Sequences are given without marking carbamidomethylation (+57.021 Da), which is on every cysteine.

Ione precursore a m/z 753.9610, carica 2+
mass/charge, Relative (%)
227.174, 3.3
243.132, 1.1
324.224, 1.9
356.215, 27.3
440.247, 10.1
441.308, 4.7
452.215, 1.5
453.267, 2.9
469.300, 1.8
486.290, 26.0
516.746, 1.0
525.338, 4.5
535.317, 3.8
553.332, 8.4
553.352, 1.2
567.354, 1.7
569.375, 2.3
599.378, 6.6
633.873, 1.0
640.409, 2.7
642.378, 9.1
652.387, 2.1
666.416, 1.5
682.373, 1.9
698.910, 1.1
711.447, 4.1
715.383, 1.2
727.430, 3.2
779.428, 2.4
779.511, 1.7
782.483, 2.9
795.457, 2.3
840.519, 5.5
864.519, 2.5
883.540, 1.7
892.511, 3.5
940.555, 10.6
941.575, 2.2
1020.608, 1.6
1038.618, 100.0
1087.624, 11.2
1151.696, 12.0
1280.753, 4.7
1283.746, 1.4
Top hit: LLEIPTLQIPEIK
Probability correct: 0.99
Other possibilities: n/a
Precursor error: +0.4 ppm
Matched intensity: 73%
Backbone bonds with an ion: 8 of 12
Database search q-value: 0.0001
Observed mass: 1505.907 Da
Order not shown by the fragments: P10-K13
Fragment ions: 1038.618 y9 | 356.215 b3 | 486.290 y4 | 1151.696 y10 | 440.247 internal-PTLQ | 553.332 internal-PTLQI | 599.378 y5 | 840.519 y7 | 441.308 a4 | 1280.753 y11 | 227.174 b2 | 727.430 y6 | 453.267 internal-LEIP | 941.575 y8 | 469.300 b4 | 567.354 y10-H2O^2 | 1020.608 y9-H2O | 243.132 internal-LE

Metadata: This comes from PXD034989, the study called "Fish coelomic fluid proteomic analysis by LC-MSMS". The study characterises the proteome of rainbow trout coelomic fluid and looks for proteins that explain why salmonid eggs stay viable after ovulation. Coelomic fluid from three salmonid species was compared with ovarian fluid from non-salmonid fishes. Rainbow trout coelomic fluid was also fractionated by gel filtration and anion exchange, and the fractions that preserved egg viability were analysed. Protease: trypsin. Spectra were acquired on timsTOF Pro.